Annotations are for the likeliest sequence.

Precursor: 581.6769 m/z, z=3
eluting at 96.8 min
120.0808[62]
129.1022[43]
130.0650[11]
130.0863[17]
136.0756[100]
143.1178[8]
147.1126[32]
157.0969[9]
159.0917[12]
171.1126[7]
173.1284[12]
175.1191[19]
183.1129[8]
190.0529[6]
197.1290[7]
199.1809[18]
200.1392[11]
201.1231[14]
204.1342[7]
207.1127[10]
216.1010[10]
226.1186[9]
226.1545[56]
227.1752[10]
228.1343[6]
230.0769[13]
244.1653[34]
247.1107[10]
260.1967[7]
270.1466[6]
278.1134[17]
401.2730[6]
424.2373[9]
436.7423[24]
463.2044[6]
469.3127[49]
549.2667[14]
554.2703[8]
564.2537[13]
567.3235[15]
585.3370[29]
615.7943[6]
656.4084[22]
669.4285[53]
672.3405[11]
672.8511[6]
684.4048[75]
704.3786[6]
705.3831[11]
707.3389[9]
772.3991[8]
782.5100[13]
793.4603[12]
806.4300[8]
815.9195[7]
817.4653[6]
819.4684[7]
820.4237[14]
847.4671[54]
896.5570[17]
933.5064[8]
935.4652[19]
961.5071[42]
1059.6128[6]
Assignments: 147.11: y1 +K, 244.17: y2 +P, 469.31: y4 +PK, 669.43: y6 +SL, 782.51: y7 +I, 896.56: y8 +N, 1059.61: y9 +Y, 585.34: b5, 684.40: b6 +V, 847.47: b7 +Y, 424.24: b7^2, 961.51: b8 +N, 129.10: y1-H2O, 130.09: y1-NH3, 226.15: y2-H2O, 120.08: b2-NH3^2, 567.32: b5-H2O, 656.41: a6, 819.47: a7, 173.13: IS-CO internal, 183.11: IS-H2O internal, 200.14: NI-CO internal, 201.12: IS internal, 228.13: NI internal, 278.11: YN internal, 136.08: imm. Y
Top candidate: RVIESVYNISLPKPK (0.99)
PTMs: none
Molecular formula: C80H135N21O22
Bond coverage: 8 of 14
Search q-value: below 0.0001

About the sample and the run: The analysed material came from Arabidopsis thaliana. Recorded for this sample: material: seedlings; time: 8 days growth, 6 h biotin labelling; medium: liquid medium; extract: streptavidin-purified biotinylated proteins, on-bead trypsin digest. The peptides result from digestion with trypsin. Which instrument? Q Exactive Plus.